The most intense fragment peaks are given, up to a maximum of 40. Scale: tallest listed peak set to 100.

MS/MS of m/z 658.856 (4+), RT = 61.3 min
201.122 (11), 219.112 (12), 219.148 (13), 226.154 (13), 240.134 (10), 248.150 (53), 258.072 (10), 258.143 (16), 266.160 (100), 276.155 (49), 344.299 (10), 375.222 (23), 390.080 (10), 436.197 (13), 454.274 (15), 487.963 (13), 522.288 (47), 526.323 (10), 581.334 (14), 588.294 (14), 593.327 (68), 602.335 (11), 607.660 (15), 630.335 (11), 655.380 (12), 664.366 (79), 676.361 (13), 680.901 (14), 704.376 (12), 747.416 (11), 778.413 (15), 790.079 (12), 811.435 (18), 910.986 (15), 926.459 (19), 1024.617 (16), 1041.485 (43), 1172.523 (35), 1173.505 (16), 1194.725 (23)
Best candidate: HKPKATKEQLKAVMDDFAAFVEK at M+1, 90%
Modifications: none
Chemical formula: C119H191N31O34S
Theoretical neutral mass: 2630.3890 Da
Intensity explained: 72%
Bond coverage: 12 of 22
From protein: Albumin (ALB, P02768)
Taxon: Homo sapiens
Neutral mass: 2631.395 Da (M+1 peak)
Order not fixed by the main ion series: H1-K2, P3-L10, K11-A12, E22-K23
Peak annotations: b2 at 266.160, y6 at 664.366, y5 at 593.327, b2-H2O at 248.150, y2 at 276.155, y4 at 522.288, y9 at 1041.485, y10 at 1172.523, y3 at 375.222, y8 at 926.459, y7 at 811.435, y2-H2O at 258.143, b16^3 at 607.660, b12^3 at 454.274, b16^2 at 910.986, b10^2 at 581.334, b12^2 at 680.901, internal KP at 226.154, internal PKATKE at 655.380, internal FA at 219.112

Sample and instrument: The biological source of the sample is Homo sapiens. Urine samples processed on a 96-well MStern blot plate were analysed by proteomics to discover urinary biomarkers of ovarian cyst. The proteins had been digested by trypsin. Spectra were acquired by HCD fragmentation.